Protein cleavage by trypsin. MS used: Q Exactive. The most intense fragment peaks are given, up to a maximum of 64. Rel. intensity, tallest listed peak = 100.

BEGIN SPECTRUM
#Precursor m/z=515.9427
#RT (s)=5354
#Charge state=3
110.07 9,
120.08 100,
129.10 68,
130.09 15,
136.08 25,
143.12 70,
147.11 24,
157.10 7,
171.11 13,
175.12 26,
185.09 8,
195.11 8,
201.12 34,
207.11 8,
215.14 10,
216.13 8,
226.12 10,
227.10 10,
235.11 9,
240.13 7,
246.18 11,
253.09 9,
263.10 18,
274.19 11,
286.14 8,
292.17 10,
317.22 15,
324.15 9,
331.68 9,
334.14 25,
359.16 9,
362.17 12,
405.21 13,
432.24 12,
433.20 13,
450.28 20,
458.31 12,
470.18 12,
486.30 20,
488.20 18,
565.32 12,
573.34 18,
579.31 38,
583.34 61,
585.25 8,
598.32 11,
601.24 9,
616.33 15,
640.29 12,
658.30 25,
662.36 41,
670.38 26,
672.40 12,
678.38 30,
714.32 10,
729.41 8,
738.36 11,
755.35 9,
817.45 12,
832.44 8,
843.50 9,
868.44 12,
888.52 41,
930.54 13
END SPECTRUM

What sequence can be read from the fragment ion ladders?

Precursor record: m/z 515.9427 | charge 3+ | neutral mass 1544.806 Da.

y ions read from the C-terminal end; the starting point is water plus a proton (19.018):
y1 147.11: +128.09 = K
y2 246.18: +99.07 = V
y3 317.22: +71.04 = A
y4 432.24: +115.02 = D
y5 579.31: +147.07 = F
y6 678.38: +99.07 = V
y8 888.52: +210.14 = tentatively L/I + P, order unknown
End of the y ladder to MH+: 657.29 = a gap of unknown composition

Reading the b ions from the N-terminus, with a proton (1.007) as the start:
b2 171.11: +170.10 = tentatively A + V, or G + L/I, order unknown
b3 286.14: +115.03 = D
b(n) 658.30: +372.16 = a mass that would fit W + W
b(n) 755.35: +97.05 = P
b(n) 868.44: +113.09 = L/I

Partial sequence: [gap 170.10]D[gap 372.16]PLVFDAVK. Leu and Ile weigh the same, so both are written L.

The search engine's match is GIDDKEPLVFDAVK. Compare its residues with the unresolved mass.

- GI: calculated 170.106, observed 170.10
- DKE: calculated 372.164, observed 372.16
Whole peptide: calculated 1544.809 Da, measured 1544.806.

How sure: 0.99
Ions assigned: 147.11 (y1 +K), 246.18 (y2 +V), 317.22 (y3 +A), 432.24 (y4 +D), 579.31 (y5 +F), 678.38 (y6 +V), 888.52 (y8 +PL), 171.11 (b2 +GI), 286.14 (b3 +D), 658.30 (b6 +DKE), 755.35 (b7 +P), 868.44 (b8 +L), 129.10 (y1-H2O), 130.09 (y1-NH3), 640.29 (b6-H2O), 143.12 (a2), 334.14 (FDA internal), 359.16 (DDK internal), 362.17 (VFD internal), 433.20 (VFDA internal), 488.20 (DDKE internal), 120.08 (imm(F))